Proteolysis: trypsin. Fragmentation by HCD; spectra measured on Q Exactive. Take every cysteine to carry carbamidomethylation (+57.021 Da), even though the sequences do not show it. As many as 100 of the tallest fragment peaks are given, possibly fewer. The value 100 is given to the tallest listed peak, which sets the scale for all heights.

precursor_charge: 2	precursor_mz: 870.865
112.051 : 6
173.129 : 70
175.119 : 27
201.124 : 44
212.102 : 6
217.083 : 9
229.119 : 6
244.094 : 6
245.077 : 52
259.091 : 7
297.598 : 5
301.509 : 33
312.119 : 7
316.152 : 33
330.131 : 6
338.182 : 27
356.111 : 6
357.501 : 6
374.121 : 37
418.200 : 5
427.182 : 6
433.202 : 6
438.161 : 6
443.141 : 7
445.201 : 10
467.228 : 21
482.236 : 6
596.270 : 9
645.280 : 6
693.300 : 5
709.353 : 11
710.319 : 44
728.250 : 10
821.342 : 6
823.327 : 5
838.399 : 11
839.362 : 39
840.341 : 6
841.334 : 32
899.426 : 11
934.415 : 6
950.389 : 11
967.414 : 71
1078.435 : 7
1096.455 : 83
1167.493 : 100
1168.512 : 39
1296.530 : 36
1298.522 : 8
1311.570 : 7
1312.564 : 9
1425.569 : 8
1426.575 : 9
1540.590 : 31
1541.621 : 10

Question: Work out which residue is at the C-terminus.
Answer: Arginine (R).

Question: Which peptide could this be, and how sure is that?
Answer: SLDEEAEQENEEYR
Estimated confidence: high, 99%

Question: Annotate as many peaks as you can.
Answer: 173.129 a2; 175.119 y1; 201.124 b2; 217.083 int(DE-CO); 229.119 int(LD); 244.094 int(EN); 245.077 int(DE); 259.091 int(EE); 312.119 int(EEA-H2O); 316.152 b3; 330.131 int(EEA); 338.182 y2; 356.111 int(DEE-H2O); 374.121 int(DEE); 427.182 b4-H2O; 445.201 b4; 467.228 y3; 596.270 y4; 645.280 b6; 710.319 y5; 821.342 y6-H2O; 839.362 y6; 950.389 y7-NH3; 967.414 y7; 1078.435 y8-H2O; 1096.455 y8; 1167.493 y9; 1296.530 y10; 1425.569 y11; 1426.575 y11+i; 1540.590 y12

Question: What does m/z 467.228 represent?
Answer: That's y3 at m/z 467.228, in other words the last 3 residues (EYR), charge 1+.

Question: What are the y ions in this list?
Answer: y1, y2, y3, y4, y5, y6, y7, y8, y9, y10, y11 and y12.

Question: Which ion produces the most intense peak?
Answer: The ion at m/z 1167.493 is y9, corresponding to the last 9 residues (AEQENEEYR), charge 1+.

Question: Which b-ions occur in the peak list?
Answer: b2, b3, b4 and b6.